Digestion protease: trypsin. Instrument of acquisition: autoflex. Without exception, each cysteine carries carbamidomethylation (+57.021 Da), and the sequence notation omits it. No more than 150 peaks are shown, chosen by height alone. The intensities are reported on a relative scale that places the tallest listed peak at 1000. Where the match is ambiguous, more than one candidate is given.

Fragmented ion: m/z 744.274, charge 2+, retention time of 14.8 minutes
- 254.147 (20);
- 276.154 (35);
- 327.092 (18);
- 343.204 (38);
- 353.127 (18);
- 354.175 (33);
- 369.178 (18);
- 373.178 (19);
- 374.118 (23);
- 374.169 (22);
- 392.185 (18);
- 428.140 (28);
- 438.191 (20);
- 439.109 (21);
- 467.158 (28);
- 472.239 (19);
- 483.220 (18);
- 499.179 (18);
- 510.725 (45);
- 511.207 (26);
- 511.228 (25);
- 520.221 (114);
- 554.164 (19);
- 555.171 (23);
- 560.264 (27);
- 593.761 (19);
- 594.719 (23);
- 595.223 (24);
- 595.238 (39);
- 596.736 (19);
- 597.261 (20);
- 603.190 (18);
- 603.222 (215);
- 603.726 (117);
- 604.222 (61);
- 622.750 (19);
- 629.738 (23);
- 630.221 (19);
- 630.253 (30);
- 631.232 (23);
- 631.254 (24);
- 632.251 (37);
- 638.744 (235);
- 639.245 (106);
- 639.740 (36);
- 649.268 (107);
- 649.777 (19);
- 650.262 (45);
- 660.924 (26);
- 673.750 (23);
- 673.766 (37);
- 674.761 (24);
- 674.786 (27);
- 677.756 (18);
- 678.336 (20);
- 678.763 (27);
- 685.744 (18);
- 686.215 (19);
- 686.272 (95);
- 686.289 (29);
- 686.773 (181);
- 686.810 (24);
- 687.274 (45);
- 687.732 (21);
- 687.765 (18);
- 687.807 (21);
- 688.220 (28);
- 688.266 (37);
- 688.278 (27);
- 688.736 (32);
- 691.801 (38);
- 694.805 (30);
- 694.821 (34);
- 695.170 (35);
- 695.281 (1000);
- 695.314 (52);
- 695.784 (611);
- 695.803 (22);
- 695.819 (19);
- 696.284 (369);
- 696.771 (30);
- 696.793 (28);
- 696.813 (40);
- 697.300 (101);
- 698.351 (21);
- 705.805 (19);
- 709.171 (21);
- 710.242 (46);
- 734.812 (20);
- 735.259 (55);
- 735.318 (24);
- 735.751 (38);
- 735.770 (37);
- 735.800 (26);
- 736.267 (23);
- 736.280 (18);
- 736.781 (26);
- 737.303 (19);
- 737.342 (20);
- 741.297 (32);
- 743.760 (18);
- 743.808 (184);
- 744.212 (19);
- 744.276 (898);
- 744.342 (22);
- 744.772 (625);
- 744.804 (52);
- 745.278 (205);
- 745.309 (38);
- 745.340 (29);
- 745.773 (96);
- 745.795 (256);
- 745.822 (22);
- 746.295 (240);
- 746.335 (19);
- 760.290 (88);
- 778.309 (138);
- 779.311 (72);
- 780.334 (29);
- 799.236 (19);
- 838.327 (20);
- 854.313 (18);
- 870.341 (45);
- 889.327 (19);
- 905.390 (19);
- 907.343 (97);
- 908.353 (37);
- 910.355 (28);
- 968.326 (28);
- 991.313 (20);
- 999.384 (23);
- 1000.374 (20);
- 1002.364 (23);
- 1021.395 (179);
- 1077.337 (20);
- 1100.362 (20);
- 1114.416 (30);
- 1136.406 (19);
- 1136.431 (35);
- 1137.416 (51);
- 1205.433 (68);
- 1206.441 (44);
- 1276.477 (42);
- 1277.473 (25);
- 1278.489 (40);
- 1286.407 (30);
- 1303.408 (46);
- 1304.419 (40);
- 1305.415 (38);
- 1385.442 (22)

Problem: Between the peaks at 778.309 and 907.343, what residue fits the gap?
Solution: A residue mass of 129.043, that of glutamate (E), matches the observed gap of 129.034.

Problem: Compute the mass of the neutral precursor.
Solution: The calculation (m/z − 1.00728) × 2 returns 1486.533 Da.

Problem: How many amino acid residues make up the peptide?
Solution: 12 residues in total.

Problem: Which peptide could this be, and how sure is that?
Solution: LAS(+79.97)DNEEEEDEK (secure)

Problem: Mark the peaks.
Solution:
* 254.147 = b3-H3PO4+
* 276.154 = y2+
* 369.178 = b4-H3PO4+
* 373.178 = y3-H2O+
* 374.118 = int(EED)
* 467.158 = b4+
* 483.220 = b5-H3PO4+
* 511.207 = y8++
* 520.221 = y4+
* 603.222 = y10-H3PO4++
* 603.726 = y10-H3PO4++ M+1
* 604.222 = y10-H3PO4++ M+2
* 632.251 = y5-NH3+
* 638.744 = y11-H3PO4++
* 639.245 = y11-H3PO4++ M+1
* 649.268 = y5+
* 687.732 = y11++
* 695.281 = precursor-H3PO4++
* 695.784 = precursor-H3PO4++ M+1
* 696.284 = precursor-H3PO4++ M+2
* 710.242 = b6+
* 735.259 = precursor-H2O++
* 735.770 = precursor-NH3++
* 736.267 = precursor-NH3++ M+1
* 741.297 = b7-H3PO4+
* 744.276 = precursor++
* 744.772 = precursor++ M+1
* 745.278 = precursor++ M+2
* 745.773 = precursor++ M+3
* 760.290 = y6-H2O+
* 778.309 = y6+
* 779.311 = y6+ M+1
* 870.341 = b8-H3PO4+
* 889.327 = y7-H2O+
* 907.343 = y7+
* 908.353 = y7+ M+1
* 968.326 = b8+
* 999.384 = b9-H3PO4+
* 1021.395 = y8+
* 1114.416 = b10-H3PO4+
* 1136.431 = y9+
* 1205.433 = y10-H3PO4+
* 1206.441 = y10-H3PO4+ M+1
* 1276.477 = y11-H3PO4+
* 1277.473 = y11-H3PO4+ M+1
* 1286.407 = y10-NH3+
* 1303.408 = y10+
* 1304.419 = y10+ M+1
* 1305.415 = y10+ M+2